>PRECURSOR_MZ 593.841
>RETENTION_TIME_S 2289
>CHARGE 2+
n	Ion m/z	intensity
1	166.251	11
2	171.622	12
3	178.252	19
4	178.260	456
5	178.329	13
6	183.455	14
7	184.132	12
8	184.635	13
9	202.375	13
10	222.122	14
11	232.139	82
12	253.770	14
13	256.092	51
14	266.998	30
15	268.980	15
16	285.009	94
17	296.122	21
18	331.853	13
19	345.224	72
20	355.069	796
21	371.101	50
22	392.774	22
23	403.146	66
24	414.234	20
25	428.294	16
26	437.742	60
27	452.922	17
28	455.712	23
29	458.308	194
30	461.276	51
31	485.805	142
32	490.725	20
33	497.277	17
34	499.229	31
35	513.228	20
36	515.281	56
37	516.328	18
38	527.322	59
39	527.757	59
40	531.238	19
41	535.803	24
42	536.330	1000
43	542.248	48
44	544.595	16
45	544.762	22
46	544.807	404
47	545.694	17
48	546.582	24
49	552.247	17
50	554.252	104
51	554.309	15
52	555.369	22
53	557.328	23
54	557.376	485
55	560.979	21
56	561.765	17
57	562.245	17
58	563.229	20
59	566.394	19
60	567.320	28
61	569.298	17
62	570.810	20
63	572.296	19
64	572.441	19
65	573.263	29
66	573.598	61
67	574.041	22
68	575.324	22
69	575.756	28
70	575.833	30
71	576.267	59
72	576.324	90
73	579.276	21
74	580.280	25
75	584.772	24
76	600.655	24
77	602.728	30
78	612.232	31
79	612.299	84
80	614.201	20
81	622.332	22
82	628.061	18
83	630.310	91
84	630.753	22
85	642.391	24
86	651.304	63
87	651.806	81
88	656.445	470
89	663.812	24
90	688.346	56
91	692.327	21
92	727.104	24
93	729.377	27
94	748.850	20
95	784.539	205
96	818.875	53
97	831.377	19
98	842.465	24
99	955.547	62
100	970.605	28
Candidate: DTGEKVVLIGR, probability 0.99
Chemical formula: C51H91N15O17
Cleavages seen: 8 of 10
Source protein: Sideroflexin-3 (SFXN3, Q9BWM7)
Residues: 81-91
Observed mass: 1185.667 Da
Fragment annotation: 232.139 = y2; 256.092 = b3-18; 345.224 = y3; 392.774 = y7^2+; 403.146 = b4; 414.234 = internal GEKV; 458.308 = y4; 485.805 = y9^2+; 513.228 = b5-18; 527.322 = y10-18^2+; 531.238 = b5; 536.330 = y10^2+; 557.376 = y5; 612.299 = b6-18; 630.310 = b6; 656.445 = y6; 729.377 = b7; 784.539 = y7; 842.465 = b8; 955.547 = b9; 970.605 = y9

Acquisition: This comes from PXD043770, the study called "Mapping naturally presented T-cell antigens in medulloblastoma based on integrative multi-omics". Source organism: Homo sapiens. Conditions of this sample: material: brain tumor tissue; clinical group: medulloblastoma; extract: HLA class I immunoprecipitation (W6/32). The experiment did not involve protease digestion of the sample. Acquisition: CID on Orbitrap Fusion Lumos.